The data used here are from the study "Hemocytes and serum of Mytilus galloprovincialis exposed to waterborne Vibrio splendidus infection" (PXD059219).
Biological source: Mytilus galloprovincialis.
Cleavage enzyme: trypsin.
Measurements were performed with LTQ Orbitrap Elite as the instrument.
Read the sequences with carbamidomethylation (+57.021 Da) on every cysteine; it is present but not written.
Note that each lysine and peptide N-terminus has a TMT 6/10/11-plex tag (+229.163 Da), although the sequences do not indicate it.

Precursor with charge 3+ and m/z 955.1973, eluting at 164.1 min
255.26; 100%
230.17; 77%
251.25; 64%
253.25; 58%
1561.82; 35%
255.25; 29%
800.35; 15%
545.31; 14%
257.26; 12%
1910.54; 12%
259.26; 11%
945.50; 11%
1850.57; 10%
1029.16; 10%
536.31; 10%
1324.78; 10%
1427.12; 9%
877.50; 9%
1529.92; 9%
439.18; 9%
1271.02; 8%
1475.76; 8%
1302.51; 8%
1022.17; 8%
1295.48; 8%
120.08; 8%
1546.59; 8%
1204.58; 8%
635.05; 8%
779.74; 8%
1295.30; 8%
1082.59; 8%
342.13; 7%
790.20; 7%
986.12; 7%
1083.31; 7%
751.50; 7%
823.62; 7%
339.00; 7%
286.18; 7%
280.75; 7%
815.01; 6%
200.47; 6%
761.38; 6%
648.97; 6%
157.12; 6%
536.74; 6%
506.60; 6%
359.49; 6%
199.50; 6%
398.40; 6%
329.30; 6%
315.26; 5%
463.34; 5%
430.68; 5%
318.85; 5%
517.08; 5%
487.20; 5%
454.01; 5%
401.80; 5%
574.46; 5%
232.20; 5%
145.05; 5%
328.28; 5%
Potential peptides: {"LSDESLAKPPDEVFDIICK": 0.90}
Mods: only the fixed ones
Calculated monoisotopic mass: 2862.5657 Da
Error: +1.5 ppm
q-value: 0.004
From protein: non-specific serine/threonine protein kinase (MGAL_10B033857, A0A8B6EM96)
Protein positions: 23-41
Organism: Mytilus galloprovincialis
Precursor neutral mass: 2862.570 Da
Peaks accounted for:
- tag ion, 230.17
- y11, 1561.82
- b3, 545.31
- b7, 945.50
- y2, 536.31
- y5, 877.50
- Imm-F, 120.08
- b5, 761.38
- a1, 315.26